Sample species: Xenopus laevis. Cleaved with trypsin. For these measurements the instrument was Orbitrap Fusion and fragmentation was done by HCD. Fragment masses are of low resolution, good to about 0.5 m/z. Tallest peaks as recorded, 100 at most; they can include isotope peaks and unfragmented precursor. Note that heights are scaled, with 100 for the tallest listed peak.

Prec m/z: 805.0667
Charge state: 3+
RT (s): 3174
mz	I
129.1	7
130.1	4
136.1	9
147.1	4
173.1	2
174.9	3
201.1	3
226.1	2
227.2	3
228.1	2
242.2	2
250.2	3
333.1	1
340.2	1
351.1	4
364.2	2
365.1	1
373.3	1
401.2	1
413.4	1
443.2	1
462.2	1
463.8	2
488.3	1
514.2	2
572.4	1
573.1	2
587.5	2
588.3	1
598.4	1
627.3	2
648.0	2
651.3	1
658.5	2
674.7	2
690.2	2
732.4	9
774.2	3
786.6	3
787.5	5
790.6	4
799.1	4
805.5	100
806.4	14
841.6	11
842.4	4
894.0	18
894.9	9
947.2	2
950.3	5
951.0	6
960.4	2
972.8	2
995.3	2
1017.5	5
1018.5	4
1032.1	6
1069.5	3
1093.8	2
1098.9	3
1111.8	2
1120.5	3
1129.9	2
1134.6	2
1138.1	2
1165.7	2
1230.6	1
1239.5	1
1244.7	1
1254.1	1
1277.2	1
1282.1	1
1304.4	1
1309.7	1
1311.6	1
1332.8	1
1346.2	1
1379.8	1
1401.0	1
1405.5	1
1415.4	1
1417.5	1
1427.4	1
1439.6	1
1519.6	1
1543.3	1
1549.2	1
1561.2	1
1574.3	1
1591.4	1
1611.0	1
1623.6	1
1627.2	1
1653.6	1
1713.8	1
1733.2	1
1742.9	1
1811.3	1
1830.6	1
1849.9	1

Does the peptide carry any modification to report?
None to report.

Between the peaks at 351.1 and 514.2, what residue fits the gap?
That is a gap of 163.1, so it matches tyrosine (Y) (residue mass 163.1).

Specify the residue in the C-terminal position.
The residue is lysine (K).

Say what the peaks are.
129.1: y1-H2O | 136.1: immonium Y | 147.1: y1 | 250.2: y2 | 333.1: y3-H2O | 340.2: b3-NH3 | 351.1: y3 | 488.3: b8(2+) | 514.2: y4 | 627.3: y5 | 732.4: b6 | 799.1: prec-H2O(3+) | 841.6: y15(2+) | 894.0: b16(2+) | 950.3: b17(2+) | 972.8: y17(2+) | 1032.1: b18(2+) | 1069.5: y9 | 1093.8: y19(2+)

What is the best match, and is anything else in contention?
AREIFDSRGNPTVEVDLYTCK
Confidence in the match: 99%